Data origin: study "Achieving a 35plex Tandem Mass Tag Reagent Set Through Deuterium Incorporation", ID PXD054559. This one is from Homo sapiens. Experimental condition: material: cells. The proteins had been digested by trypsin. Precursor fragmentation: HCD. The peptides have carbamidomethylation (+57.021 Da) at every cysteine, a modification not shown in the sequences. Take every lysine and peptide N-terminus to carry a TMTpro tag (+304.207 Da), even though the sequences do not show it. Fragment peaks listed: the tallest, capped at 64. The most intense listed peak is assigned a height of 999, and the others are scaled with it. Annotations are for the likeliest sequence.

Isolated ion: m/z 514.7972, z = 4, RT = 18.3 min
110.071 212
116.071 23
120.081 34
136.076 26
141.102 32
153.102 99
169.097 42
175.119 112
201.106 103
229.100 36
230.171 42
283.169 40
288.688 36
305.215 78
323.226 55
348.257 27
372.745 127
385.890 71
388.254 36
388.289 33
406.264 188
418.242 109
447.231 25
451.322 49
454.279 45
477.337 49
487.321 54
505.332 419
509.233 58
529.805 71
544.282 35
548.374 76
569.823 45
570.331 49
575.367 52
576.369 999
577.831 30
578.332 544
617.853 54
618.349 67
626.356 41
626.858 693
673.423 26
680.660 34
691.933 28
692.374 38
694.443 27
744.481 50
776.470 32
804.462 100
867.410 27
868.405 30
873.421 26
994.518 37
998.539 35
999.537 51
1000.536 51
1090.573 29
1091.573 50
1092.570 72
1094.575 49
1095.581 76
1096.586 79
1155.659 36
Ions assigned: {"imm. H": 110.071, "internal AP-CO": 141.102, "internal AP": 169.097, "y1": 175.119, "internal PM-CO": 201.106, "internal PM": 229.100, "cleaved tag": 305.215, "y3(2+)": 372.745, "y7(3+)": 385.890, "b1": 406.264, "y8(3+)": 418.242, "a2": 477.337, "b2-H2O": 487.321, "b2": 505.332, "internal PPAQD": 509.233, "y6(2+)": 529.805, "a3": 548.374, "y7-NH3(2+)": 569.823, "b3": 576.369, "y7(2+)": 578.332, "y8-H2O(2+)": 617.853, "y8-NH3(2+)": 618.349, "y8(2+)": 626.858, "b4": 673.423, "y9(2+)": 692.374, "y3": 744.481, "a5": 776.470, "b5": 804.462, "y7": 1155.659}
Possible peptides:
  TVAPMPPAQDHKR - very high
Mods: only the fixed ones; Calculated mass: 2055.1545 Da; Cleavages seen: 9 of 12; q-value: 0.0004; Source protein: Trifunctional purine biosynthetic protein adenosine-3 (GART, P22102); Position in protein: 208-220; Organism: Homo sapiens; Precursor neutral mass: 2055.160 Da; Order not fixed by the main ion series: A8-D10, H11-K12